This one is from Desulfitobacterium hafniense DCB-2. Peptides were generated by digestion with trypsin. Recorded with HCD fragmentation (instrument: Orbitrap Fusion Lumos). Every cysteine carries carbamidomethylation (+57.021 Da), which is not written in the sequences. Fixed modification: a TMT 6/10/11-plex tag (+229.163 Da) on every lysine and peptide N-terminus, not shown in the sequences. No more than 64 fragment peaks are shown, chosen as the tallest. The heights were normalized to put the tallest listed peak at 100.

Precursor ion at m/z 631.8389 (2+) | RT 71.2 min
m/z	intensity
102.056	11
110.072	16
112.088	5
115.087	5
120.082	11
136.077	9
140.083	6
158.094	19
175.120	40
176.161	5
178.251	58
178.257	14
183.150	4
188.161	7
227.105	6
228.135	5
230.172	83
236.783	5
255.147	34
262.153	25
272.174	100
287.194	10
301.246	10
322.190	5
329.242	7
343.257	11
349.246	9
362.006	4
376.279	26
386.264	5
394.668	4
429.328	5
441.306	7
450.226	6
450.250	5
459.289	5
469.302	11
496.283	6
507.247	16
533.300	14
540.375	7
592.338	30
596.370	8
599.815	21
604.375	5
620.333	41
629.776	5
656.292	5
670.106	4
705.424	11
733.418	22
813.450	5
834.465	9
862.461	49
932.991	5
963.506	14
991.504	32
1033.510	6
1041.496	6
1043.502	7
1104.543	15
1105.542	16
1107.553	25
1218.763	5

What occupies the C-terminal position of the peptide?
R, arginine.

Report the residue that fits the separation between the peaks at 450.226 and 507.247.
The residue matching the gap of 57.021 is glycine (G), residue mass 57.021.

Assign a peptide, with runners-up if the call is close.
GM(+31.99)GLLEEPR
Certainty: 0.90
Lower-ranked matches: n/a

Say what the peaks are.
272.174 [y2], 230.172 [whole tag], 862.461 [b6], 620.333 [b4], 175.120 [y1], 255.147 [y2-NH3], 991.504 [b7], 592.338 [a4], 733.418 [b5], 158.094 [y1-NH3], 507.247 [b3], 963.506 [a7], 705.424 [a5], 102.056 [immonium E], 287.194 [b1], 834.465 [a6], 450.226 [b2], 813.450 [y7], 112.088 [immonium R-NH3]